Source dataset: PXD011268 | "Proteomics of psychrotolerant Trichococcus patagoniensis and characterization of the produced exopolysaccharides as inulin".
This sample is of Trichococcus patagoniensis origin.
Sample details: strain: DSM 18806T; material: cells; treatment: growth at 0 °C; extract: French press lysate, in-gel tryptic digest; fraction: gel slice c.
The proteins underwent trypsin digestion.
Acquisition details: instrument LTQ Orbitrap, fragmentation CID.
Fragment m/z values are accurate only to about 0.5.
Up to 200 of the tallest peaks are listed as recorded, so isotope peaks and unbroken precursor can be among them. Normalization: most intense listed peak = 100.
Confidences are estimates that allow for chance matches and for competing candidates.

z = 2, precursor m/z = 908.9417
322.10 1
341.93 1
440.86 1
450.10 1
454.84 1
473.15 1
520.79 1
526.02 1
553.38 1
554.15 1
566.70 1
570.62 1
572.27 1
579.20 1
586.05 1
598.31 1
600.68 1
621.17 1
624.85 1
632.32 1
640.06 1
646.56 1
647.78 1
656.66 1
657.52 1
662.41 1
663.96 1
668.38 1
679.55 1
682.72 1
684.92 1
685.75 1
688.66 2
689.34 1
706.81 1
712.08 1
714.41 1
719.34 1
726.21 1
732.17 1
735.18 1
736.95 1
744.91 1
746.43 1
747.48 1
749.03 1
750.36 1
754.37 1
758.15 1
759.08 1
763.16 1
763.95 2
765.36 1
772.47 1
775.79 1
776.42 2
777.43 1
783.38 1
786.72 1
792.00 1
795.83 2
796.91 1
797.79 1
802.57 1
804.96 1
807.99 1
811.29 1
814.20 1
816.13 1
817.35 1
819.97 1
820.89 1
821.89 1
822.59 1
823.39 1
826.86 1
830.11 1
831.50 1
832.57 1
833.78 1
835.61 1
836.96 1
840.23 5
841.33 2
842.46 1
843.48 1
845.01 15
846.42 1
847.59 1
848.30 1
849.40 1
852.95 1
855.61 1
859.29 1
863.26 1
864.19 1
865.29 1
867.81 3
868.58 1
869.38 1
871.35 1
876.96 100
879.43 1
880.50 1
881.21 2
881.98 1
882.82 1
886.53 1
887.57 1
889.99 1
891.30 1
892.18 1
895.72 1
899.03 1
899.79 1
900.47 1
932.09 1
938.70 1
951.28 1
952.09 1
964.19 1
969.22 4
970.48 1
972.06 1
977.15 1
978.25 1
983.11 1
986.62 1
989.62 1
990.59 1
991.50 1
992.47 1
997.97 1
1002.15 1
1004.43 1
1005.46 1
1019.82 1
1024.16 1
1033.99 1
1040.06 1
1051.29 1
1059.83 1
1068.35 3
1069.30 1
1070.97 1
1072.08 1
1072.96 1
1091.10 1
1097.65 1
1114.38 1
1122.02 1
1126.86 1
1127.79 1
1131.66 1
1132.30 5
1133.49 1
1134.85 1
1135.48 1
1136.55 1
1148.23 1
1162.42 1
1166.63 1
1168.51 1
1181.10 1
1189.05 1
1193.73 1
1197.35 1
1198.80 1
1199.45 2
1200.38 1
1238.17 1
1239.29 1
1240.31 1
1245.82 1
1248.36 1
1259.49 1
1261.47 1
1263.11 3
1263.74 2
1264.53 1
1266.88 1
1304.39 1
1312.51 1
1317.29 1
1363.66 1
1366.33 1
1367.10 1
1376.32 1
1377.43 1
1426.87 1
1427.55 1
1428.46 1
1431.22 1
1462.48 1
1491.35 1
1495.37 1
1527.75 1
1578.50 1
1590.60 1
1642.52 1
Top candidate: LIVDLMYEGGM(+15.99)EKM(+15.99)R - 90%
PTMs: oxidation on M11 and oxidation on M14; Molecular formula: C77H129N19O25S3; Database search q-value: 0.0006; Protein match: Ketol-acid reductoisomerase (NADP(+)) (ilvC, A0A2T5IKW6); Species: Trichococcus patagoniensis; Measured neutral mass: 1815.869 Da; Order not fixed by the main ion series: V3-D4, G9-R15
Marked peaks: y(11)^2 at 688.66; y(13)^2 at 795.83; y(7) at 840.23; y(7) M+1 at 841.33; y(8) at 969.22; y(9) at 1132.30; y(9) M+1 at 1133.49; y(10) at 1263.11